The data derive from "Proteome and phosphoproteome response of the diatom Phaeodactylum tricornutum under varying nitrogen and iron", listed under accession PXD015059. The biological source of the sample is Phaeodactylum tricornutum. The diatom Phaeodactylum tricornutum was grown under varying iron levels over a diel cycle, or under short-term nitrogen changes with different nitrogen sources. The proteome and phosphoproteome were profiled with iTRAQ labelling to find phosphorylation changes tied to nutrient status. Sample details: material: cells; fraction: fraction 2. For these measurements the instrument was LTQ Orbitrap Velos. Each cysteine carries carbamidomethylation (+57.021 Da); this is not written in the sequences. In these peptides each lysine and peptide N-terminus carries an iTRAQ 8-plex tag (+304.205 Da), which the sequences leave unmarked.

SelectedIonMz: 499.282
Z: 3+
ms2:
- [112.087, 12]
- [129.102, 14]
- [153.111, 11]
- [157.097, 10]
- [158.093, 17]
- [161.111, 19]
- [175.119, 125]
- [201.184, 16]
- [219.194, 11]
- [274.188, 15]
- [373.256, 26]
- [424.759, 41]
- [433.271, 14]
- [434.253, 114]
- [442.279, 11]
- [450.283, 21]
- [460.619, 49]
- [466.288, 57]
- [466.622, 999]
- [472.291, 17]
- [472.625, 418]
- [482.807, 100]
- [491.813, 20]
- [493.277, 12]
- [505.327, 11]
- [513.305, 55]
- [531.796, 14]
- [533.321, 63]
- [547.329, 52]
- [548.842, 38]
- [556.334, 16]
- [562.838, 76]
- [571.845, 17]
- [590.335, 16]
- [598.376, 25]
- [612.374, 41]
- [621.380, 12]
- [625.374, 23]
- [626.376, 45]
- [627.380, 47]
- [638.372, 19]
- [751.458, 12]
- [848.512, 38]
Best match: EVPLRGS[Phospho]VVR, 0.99
PTMs: phosphorylation on S7
Calculated monoisotopic mass: 1494.8226 Da
Explained intensity: 62%
Bonds covered: 6 of 9
Annotated peaks: 112.09 is imm. R-NH3, 158.09 is y1-NH3, 175.12 is y1, 274.19 is y2, 373.26 is y3, 433.27 is y8-H3PO4^2, 434.25 is b1, 442.28 is y4-H3PO4, 450.28 is b5^2, 466.62 is p-H3PO4^3, 482.81 is y9-H3PO4^2, 493.28 is p-H2O^3, 505.33 is a2, 513.31 is b7-H3PO4^2, 531.80 is y9^2, 533.32 is b2, 562.84 is b8-H3PO4^2, 612.37 is b3-H2O